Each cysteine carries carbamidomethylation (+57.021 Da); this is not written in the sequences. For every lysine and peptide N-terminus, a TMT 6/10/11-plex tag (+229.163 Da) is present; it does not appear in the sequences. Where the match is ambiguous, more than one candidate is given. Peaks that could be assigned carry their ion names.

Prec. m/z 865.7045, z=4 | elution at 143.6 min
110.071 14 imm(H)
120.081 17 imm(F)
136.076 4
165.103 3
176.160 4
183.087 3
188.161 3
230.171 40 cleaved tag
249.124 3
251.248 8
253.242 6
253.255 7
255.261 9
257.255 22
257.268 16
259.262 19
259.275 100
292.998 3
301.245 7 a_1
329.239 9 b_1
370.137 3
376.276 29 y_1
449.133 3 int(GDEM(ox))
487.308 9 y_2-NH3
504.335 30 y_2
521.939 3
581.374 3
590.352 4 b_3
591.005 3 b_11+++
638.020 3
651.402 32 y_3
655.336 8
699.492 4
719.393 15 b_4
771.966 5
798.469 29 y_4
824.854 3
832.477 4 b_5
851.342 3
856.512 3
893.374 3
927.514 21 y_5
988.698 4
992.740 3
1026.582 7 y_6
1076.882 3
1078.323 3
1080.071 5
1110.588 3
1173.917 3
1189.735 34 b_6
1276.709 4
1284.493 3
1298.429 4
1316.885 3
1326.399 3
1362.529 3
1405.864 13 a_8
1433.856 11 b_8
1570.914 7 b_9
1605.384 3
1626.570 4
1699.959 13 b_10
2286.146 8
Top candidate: VFNELKPFHEAQSGDEM(ox)VEFFQK, 99%
Theoretical neutral mass: 3458.7789 Da | Bond coverage: 15 of 22 | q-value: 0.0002 | From protein: Uncharacterized protein (MGAL_10B083541, A0A8B6H0J3) | Location: 346-368 | Measured neutral mass: 3458.789 Da | Order not fixed by the main ion series: F2-N3, P7-F8, Q12-M17

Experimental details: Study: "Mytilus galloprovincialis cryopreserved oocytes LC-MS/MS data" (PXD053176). The sample material stems from Mytilus galloprovincialis. The sample: material: oocytes; multiplexed conditions: seawater control, DMSO 1.5 M, ethylene glycol 1.5 M, each cryoprotectant with flash freezing or monitored slow freezing; fraction: 6. The digestion used trypsin. What were the spectra measured on? LTQ Orbitrap Elite.